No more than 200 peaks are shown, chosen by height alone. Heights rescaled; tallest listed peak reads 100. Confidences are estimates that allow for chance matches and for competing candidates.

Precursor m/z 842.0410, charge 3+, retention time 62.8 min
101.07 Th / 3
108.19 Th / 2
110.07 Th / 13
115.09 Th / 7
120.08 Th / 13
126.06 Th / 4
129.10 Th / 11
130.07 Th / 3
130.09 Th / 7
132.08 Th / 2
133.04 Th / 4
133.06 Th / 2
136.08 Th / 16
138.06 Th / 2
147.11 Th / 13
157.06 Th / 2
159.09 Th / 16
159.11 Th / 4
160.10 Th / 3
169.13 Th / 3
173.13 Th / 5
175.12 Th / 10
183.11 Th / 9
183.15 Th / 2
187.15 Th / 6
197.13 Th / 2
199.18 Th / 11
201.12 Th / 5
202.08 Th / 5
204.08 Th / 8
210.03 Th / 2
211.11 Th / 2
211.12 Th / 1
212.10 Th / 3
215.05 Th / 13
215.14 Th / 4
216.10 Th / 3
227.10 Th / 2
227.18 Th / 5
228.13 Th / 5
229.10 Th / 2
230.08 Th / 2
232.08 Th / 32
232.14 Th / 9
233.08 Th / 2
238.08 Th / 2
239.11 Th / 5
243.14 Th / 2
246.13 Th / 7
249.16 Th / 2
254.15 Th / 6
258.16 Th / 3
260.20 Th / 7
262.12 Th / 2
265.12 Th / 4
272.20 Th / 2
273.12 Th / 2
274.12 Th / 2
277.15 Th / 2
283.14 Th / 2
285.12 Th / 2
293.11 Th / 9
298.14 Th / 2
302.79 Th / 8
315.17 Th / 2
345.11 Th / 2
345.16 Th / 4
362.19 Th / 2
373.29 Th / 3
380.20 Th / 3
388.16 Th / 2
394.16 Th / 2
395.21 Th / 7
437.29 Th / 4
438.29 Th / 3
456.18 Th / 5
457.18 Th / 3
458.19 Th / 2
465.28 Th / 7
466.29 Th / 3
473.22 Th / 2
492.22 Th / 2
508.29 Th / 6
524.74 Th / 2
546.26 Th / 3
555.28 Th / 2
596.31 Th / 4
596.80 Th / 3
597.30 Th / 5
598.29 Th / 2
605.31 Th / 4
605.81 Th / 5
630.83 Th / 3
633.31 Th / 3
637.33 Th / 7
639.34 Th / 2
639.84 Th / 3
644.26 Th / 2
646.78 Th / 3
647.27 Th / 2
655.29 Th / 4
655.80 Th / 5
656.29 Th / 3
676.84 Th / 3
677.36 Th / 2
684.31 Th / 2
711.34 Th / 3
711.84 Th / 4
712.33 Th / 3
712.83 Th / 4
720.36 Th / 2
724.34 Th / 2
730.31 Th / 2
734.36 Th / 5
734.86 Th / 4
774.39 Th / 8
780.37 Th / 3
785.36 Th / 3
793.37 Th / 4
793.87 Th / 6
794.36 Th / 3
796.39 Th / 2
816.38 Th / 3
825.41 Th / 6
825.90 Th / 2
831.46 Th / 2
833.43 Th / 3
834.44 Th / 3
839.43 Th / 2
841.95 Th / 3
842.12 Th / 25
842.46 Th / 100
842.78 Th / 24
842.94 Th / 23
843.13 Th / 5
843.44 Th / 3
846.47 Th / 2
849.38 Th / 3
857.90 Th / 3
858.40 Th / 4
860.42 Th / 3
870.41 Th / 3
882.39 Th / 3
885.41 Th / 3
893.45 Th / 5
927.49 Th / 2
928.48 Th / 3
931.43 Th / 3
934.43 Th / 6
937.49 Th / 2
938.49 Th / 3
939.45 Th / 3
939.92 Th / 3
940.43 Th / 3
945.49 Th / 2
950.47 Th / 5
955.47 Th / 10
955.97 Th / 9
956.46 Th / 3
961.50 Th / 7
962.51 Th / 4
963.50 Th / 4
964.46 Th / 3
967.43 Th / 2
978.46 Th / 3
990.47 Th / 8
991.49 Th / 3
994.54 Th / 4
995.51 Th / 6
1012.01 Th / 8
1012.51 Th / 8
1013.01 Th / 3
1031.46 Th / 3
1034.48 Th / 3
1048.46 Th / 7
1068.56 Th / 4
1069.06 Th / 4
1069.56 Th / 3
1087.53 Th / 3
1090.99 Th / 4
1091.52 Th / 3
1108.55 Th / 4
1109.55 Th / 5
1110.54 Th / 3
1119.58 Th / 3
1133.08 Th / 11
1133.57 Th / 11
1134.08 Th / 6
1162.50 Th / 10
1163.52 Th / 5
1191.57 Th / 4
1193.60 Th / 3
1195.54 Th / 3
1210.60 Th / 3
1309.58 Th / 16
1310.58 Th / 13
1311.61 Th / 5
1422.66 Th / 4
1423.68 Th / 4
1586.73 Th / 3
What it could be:
- AC[+57.0215]LNSTYEYIFNNC[+57.0215]HELYGR 0.99
Chemical formula: C110H158N30O35S2 | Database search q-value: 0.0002 | Neutral mass: 2523.101 Da
Labelled peaks: imm H at 110.07 | imm F at 120.08 | imm C(cam) at 133.04 | imm Y at 136.08 | y1+ at 175.12 | a2+ at 204.08 | b2+ at 232.08 | y2+ at 232.14 | b2+ isotope at 233.08 | int(LNS) at 315.17 | b3+ at 345.16 | int(HEL) at 380.20 | int(C[+57.0215]LN) at 388.16 | int(TYE) at 394.16 | y3+ at 395.21 | int(YEY) at 456.18 | int(YEY) isotope at 457.18 | y4+ at 508.29 | y8++ at 524.74 | y5+ at 637.33 | y10-NH3++ at 646.78 | y10-NH3++ isotope at 647.27 | y10++ at 655.29 | y10++ isotope at 655.80 | y10++ 2nd isotope at 656.29 | y11++ at 711.84 | y6+ at 774.39 | y12++ at 793.37 | y13-NH3++ at 849.38 | y13++ at 857.90 | y13++ isotope at 858.40 | y7+ at 934.43 | y8+ at 1048.46 | y9+ at 1162.50 | y10+ at 1309.58 | y10+ isotope at 1310.58 | y11+ at 1422.66

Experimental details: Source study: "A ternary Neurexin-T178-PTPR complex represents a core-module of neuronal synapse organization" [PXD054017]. The study covers Mus musculus and Rattus norvegicus. Digestion of the proteins employed trypsin. Tandem mass spectra were obtained by HCD.